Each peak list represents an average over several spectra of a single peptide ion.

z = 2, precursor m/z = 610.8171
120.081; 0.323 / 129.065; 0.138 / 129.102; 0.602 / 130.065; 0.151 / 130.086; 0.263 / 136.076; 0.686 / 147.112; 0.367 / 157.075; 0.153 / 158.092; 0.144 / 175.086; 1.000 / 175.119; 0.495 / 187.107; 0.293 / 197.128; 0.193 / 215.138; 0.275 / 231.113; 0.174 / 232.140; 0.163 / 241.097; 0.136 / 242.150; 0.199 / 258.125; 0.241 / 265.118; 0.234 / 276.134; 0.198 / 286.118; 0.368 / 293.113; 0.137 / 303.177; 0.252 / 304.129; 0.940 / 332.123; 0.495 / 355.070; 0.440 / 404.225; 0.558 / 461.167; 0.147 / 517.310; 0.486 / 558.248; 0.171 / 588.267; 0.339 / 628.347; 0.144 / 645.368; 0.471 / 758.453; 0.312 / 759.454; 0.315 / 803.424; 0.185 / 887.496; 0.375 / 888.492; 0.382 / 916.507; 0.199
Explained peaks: 136.076 = imm. Y | 404.225 = y_4 | 175.119 = y_1 | 517.310 = y_5 | 645.368 = y_6 | 888.492 = y_8 13C | 887.496 = y_8 | 758.453 = y_7 | 303.177 = y_3 | 232.140 = y_2 | 158.092 = y_1-NH3 | 628.347 = y_6-NH3
Likeliest peptide: [Acetyl]-YQELQITAGR
Match confidence: secure
Mods: acetylation on the N-terminus | Chemical formula: C53H85N15O18 | Calculated monoisotopic mass: 1219.6197 Da | Matched intensity: 34% | From protein: Keratin, type II cytoskeletal 1b (KRT77, Q7Z794) | Taxon: Homo sapiens

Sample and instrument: The material is from Homo sapiens. The method of fragmentation was HCD.